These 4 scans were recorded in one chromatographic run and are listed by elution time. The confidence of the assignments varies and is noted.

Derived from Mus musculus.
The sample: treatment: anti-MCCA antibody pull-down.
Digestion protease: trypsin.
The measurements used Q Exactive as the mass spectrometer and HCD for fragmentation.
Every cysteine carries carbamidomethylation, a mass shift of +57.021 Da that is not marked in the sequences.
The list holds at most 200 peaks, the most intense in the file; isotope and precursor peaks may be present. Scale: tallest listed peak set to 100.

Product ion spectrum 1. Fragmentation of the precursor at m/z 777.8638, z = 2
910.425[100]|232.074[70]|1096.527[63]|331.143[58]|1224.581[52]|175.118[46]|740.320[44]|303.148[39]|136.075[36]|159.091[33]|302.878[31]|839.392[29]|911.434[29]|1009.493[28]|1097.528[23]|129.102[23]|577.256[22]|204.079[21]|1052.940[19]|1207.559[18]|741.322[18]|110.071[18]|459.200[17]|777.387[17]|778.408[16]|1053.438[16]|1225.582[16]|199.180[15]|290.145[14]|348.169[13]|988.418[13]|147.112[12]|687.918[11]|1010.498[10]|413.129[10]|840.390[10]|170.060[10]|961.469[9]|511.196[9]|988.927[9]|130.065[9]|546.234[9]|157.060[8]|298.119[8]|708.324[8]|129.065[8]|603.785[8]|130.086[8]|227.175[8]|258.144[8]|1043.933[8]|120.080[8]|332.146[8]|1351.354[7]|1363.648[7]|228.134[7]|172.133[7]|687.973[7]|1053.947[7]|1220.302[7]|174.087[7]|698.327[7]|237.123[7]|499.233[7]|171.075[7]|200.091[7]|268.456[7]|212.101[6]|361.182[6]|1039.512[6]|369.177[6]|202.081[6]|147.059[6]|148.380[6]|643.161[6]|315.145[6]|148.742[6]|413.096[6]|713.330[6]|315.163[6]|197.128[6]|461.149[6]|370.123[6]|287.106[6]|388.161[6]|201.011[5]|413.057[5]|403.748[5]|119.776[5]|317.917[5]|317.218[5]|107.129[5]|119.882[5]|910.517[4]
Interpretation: (carb)-MGVQSVAVYSEADR (0.85)
Stretches of unproven order: M1-G2, S10-E11
Peaks accounted for: 136.075 is imm Y, 147.059 is a1, 175.118 is y1, 204.079 is a2, 228.134 is int VQ, 232.074 is b2, 258.144 is int SVA, 290.145 is y2, 303.148 is a3, 315.163 is int VQS, 331.143 is b3, 332.146 is b3 13C, 361.182 is y3, 459.200 is b4, 546.234 is b5, 577.256 is y5, 603.785 is y11-H2O^2, 698.327 is b7-H2O, 740.320 is y6, 741.322 is y6 13C, 839.392 is y7, 840.390 is y7 13C, 910.425 is y8, 911.434 is y8 13C, 1009.493 is y9, 1010.498 is y9 13C, 1096.527 is y10, 1097.528 is y10 13C, 1207.559 is y11-NH3, 1224.581 is y11, 1225.582 is y11 13C, 1363.648 is y13-NH3

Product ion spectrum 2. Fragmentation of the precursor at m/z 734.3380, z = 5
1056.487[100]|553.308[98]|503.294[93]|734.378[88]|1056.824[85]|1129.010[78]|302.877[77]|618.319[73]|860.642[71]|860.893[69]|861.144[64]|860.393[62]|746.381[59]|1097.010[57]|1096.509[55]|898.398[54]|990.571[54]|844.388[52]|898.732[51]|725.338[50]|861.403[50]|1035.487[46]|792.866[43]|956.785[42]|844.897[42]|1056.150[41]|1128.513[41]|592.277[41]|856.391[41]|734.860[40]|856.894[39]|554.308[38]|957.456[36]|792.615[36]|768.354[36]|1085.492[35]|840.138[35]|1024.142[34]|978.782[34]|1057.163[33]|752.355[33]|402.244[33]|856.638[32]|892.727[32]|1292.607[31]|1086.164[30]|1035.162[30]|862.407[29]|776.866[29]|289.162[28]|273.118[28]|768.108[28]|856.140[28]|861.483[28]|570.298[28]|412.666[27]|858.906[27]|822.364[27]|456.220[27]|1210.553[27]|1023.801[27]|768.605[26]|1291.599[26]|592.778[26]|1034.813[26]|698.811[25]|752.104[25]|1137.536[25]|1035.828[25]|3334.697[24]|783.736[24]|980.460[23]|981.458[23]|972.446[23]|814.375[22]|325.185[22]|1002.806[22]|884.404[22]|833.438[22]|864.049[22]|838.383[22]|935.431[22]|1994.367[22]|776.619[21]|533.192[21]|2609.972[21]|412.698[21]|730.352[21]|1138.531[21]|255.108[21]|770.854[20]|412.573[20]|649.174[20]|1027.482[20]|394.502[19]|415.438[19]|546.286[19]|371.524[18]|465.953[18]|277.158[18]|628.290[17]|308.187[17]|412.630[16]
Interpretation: DIANSPHELYRN(deam)NYATM(ox)RPDSTEIDQDTINR at M+1 (0.45); else DIANSPHELYRNN(deam)YATM(ox)RPDSTEIDQDTINR at M+1 (0.15); else DIANSPHELYRNNYATM(ox)RPDSTEIDQDTINR at M+2 (0.15); else DIAN(deam)SPHELYRNNYATM(ox)RPDSTEIDQDTINR at M+1 (0.15)
Peaks accounted for for the leading candidate: 255.108 is int ANS-H2O, 273.118 is int ANS, 289.162 is y2, 402.244 is y3, 456.220 is int RPDS, 503.294 is y4, 618.319 is y5, 746.381 is y6, 752.355 is y13^2, 844.388 is y7-NH3, 898.398 is b23^3, 898.732 is b23^3 13C, 957.456 is y8-NH3, 1023.801 is y25^3, 1024.142 is y25^3 13C, 1056.150 is y26^3, 1056.487 is y26^3 13C, 1056.824 is y26^3 13C2, 1057.163 is y26^3 13C3, 1096.509 is y19-CH4SO^2, 1097.010 is y19-CH4SO^2 13C, 1128.513 is y19^2, 1129.010 is y19^2 13C, 1291.599 is y11, 1292.607 is y11 13C

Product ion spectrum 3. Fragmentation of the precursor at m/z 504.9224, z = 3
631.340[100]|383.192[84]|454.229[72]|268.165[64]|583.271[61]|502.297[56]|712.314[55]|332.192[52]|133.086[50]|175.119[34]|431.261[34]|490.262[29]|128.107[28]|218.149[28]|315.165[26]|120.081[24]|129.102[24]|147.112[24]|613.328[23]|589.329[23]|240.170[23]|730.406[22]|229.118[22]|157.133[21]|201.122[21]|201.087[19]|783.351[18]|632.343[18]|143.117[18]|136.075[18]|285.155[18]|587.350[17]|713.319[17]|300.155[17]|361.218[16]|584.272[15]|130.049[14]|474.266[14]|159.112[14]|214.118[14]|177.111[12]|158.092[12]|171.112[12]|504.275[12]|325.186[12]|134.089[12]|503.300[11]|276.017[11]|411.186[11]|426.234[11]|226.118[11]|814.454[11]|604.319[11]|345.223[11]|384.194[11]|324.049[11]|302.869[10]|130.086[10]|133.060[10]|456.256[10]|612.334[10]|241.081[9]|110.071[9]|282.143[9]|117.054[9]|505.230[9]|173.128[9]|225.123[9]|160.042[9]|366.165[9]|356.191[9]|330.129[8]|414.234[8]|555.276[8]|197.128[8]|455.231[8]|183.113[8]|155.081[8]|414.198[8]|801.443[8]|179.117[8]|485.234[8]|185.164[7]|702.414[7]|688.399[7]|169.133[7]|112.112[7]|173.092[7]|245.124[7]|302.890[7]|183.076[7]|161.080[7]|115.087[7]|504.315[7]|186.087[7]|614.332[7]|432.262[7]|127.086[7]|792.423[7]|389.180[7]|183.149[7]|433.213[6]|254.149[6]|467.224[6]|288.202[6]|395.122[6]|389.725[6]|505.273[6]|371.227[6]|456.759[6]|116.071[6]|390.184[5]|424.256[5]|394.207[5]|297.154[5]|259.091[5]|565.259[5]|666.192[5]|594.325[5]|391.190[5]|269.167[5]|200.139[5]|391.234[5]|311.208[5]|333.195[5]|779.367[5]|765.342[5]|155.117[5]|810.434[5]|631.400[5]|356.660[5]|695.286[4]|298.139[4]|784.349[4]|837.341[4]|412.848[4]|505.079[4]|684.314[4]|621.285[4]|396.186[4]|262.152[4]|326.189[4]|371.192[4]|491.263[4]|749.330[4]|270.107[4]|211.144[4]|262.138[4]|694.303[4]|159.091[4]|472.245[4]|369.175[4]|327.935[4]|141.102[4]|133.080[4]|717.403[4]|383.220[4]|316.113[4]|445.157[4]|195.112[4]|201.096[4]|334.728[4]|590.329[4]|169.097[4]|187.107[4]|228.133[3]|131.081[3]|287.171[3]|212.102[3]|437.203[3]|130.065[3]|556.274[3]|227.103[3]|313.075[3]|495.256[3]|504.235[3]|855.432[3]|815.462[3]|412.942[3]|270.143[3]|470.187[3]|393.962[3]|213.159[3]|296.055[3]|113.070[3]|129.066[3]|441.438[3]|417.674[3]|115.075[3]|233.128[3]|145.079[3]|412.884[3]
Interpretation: (+26)-LQDAEEAVEAVNAK (0.90)
Stretches of unproven order: L1-Q2
Peaks accounted for: 112.112 is a1, 129.102 is y1-H2O, 130.086 is y1-NH3, 143.117 is int AV-CO, 147.112 is y1, 158.092 is int NA-CO, 171.112 is int AV, 173.092 is int AE-CO, 183.076 is int AE-H2O, 186.087 is int NA, 200.139 is y2-H2O, 201.087 is int AE, 201.122 is y2-NH3, 214.118 is int VN, 218.149 is y2, 229.118 is int VE, 240.170 is a2, 241.081 is int EE-H2O, 259.091 is int EE, 268.165 is b2, 269.167 is b2 13C, 282.143 is int EAV-H2O, 285.155 is int AVN, 300.155 is int EAV, 315.165 is y3-NH3, 316.113 is int DAE, 330.129 is int AEE, 332.192 is y3, 333.195 is y3 13C, 356.191 is int AVNA, 366.165 is b3-NH3, 371.192 is int AVEA, 383.192 is b3, 384.194 is b3 13C, 414.198 is int EAVN, 414.234 is y4-NH3, 426.234 is a4, 431.261 is y4, 432.262 is y4 13C, 437.203 is b4-NH3, 445.157 is int DAEE, 454.229 is b4, 455.231 is b4 13C, 502.297 is y5, 503.300 is y5 13C, 555.276 is a5, 565.259 is b5-H2O, 583.271 is b5, 584.272 is b5 13C, 613.328 is y6-H2O, 614.332 is y6-H2O 13C, 631.340 is y6, 632.343 is y6 13C, 684.314 is a6, 694.303 is b6-H2O, 695.286 is b6-NH3, 712.314 is b6, 713.319 is b6 13C, 730.406 is y7, 765.342 is b7-H2O, 783.351 is b7, 784.349 is b7 13C, 801.443 is y8

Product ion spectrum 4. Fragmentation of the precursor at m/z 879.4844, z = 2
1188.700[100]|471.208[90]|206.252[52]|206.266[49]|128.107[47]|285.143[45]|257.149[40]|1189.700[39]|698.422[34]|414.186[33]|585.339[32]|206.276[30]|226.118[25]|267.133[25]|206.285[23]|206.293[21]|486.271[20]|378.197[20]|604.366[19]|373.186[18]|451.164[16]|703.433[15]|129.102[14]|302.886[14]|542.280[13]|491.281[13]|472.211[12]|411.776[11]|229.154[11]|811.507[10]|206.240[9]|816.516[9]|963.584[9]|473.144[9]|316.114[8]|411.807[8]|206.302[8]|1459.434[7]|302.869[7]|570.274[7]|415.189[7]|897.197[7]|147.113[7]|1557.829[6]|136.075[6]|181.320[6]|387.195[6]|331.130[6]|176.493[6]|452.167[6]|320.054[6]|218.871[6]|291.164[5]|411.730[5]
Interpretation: (ac)-IEEGVPQFLVLISSGK (0.85)
Stretches of unproven order: I1-E2, P6-Q7, S14-G15
Peaks accounted for: 128.107 is a1, 129.102 is y1-H2O, 147.113 is y1, 226.118 is int PQ, 257.149 is a2, 267.133 is b2-H2O, 285.143 is b2, 291.164 is y3, 316.114 is int EEG, 373.186 is int PQF, 378.197 is y4, 414.186 is b3, 415.189 is b3 13C, 471.208 is b4, 472.211 is b4 13C, 486.271 is int PQFL, 491.281 is y5, 542.280 is a5, 570.274 is b5, 585.339 is int PQFLV, 604.366 is y6, 698.422 is int PQFLVL, 703.433 is y7, 816.516 is y8, 963.584 is y9, 1188.700 is y11, 1189.700 is y11 13C